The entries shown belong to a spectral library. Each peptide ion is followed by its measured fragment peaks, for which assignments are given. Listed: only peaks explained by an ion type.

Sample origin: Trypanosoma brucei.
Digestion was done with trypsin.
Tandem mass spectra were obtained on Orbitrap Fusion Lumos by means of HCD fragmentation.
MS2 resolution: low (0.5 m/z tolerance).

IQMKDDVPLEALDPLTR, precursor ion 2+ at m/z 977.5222
175.11	22	y1
242.19	42	b2
486.34	100	y4
487.33	30	y4 iso1
501.26	24	b4
601.34	24	y5
714.46	14	y6
731.45	16	b6
785.47	25	y7
791.42	16	y14^2+
813.38	22	b7-NH3
830.44	23	b7
1124.68	85	y10
1125.68	52	y10 iso1
1223.84	18	y11
1338.82	17	y12
1453.79	32	y13
1454.79	17	y13 iso1
Posterior probability: 99%

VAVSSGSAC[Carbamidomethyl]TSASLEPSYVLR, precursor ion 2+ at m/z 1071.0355
175.17	63	y1
270.11	36	b3
288.14	35	y2
357.29	31	b4
483.37	30	b6-H2O
550.26	23	y4
631.28	26	a8
659.43	48	b8
734.60	73	y6
791.46	24	a9
863.50	100	y7
976.57	28	y8
1221.77	42	y11
1322.77	29	y12
1482.95	28	y13
Posterior probability: 99%

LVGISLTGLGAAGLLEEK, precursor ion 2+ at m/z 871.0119
185.14	50	a2
213.19	58	b2
242.14	18	a3
258.20	27	y2-H2O
270.23	100	b3
276.17	17	y2
355.25	33	a4
387.21	18	y3-H2O
405.18	19	y3
435.32	51	y9-H2O^2+
442.36	17	a5
452.25	23	b5-H2O
470.32	22	b5
518.32	34	y4
688.42	43	y6
759.49	32	y7
830.58	23	y8
887.54	62	y9
888.58	22	y9 iso1
1000.65	17	y10
1057.68	49	y11
1058.71	17	y11 iso1
1158.75	52	y12
1159.70	15	y12 iso1
1271.83	21	y13
1358.83	58	y14
1359.87	25	y14 iso1
Posterior probability: 99%

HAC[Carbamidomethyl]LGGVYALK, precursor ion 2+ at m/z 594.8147
129.15	85	y1-H2O
130.11	90	y1-NH3
136.10	100	imm Y
147.15	82	y1
181.11	52	a2
209.14	98	b2
242.18	21	y2-H2O
260.14	65	y2
313.22	21	y3-H2O
331.20	38	y3
494.28	29	y4
695.37	55	b7
858.46	35	b8
929.49	41	b9
930.52	21	b9 iso1
980.59	47	y9
981.61	27	y9 iso1
1051.67	28	y10
Posterior probability: 99%